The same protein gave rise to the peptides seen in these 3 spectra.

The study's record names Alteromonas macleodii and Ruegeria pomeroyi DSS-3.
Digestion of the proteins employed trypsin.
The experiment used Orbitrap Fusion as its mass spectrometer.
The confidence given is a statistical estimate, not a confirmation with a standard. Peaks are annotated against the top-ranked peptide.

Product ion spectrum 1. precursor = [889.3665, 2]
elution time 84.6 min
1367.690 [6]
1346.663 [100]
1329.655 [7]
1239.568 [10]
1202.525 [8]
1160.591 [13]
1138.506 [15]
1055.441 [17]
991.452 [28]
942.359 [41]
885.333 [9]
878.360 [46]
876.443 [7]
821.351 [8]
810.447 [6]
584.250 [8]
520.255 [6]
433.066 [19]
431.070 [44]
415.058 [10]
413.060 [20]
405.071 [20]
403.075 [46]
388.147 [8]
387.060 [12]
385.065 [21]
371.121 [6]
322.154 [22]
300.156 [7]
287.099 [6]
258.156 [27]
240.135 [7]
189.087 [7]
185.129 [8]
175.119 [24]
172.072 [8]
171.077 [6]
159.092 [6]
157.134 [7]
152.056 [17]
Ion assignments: {"y1 +R": 175.12, "y2 +M[+15.9949]": 322.15, "y4 +FD": 584.25, "y7 +GED": 885.33, "y8 +G": 942.36, "y9 +L": 1055.44, "y10 +F": 1202.53, "b2 +ST": 189.09, "y2-64": 258.16, "y8-64": 878.36, "y9-64": 991.45, "y11-64": 1239.57, "b2-18": 171.08, "int NGD": 287.10, "int TNGD": 388.15}
Candidate: STNGDTFLGGEDFDM[+15.9949]R (very strong, 99%)

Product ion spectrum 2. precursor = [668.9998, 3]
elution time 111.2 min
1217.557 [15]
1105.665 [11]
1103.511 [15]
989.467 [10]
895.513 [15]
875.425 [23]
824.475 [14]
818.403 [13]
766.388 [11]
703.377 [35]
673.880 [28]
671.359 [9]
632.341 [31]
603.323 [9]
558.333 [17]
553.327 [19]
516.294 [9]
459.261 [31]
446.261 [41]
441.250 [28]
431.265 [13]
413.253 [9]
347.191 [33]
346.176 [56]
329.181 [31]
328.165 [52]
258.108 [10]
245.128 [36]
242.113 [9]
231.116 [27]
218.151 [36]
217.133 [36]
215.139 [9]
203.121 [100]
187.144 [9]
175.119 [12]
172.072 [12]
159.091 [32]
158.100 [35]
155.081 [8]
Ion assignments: {"y2 +AK": 218.15, "y3 +E": 347.19, "y4 +V": 446.26, "y5 +W": 632.34, "y6 +A": 703.38, "y7 +D": 818.40, "y8 +G": 875.43, "y9 +N": 989.47, "y11 +GG": 1103.51, "y12 +N": 1217.56, "b2 +MV": 231.12, "b3 +P": 328.17, "y3-18": 329.18, "b6-18": 671.36, "a2": 203.12, "int NG": 172.07, "int TI-28": 187.14, "int TI": 215.14, "int PF-28": 217.13, "int PF": 245.13, "int PFT": 346.18, "int PFTI": 459.26, "imm W": 159.09}
Candidate: MVPFTIVNGGNGDAWVEAK (very strong, 99%)

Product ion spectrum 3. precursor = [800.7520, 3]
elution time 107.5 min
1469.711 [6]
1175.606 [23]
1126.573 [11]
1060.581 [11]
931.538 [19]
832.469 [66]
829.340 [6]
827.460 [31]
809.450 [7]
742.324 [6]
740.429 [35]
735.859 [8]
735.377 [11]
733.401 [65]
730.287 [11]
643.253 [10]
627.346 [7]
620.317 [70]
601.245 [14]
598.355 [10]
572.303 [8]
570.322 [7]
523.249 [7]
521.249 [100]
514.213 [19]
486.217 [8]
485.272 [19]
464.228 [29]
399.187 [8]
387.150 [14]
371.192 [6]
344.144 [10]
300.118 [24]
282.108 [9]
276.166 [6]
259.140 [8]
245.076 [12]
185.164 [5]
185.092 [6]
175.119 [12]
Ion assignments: {"y1 +R": 175.12, "y2 +T": 276.17, "y4 +GM": 464.23, "y5 +G": 521.25, "y6 +V": 620.32, "y7 +L": 733.40, "y8 +V": 832.47, "y9 +V": 931.54, "y10 +E": 1060.58, "y11 +D": 1175.61, "b6": 570.32, "b7 +G": 627.35, "b8 +I": 740.43, "b9 +S": 827.46, "b12 +PSD": 1126.57, "b15 +VDE": 1469.71, "y2-17": 259.14, "b9-18": 809.45, "int SP": 185.09, "int DE": 245.08, "int PSD-18": 282.11, "int PSD": 300.12, "int VDE": 344.14, "int SPSD": 387.15, "int PSDV": 399.19, "int PSDVD": 514.21, "int PSDVDE": 643.25}
Candidate: AALKDAGISPSDVDEVVLVGGMTR (very strong, 99%)

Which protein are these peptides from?
Chaperone protein DnaK (dnaK, Q5LWJ6, Ruegeria pomeroyi).

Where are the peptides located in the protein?
MVPFTIVNGGNGDAWVEAK (87-105), STNGDTFLGGEDFDMR (214-229), AALKDAGISPSDVDEVVLVGGMTR (317-340).

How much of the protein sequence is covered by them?
Sequence coverage: 59/637 residues, 9%.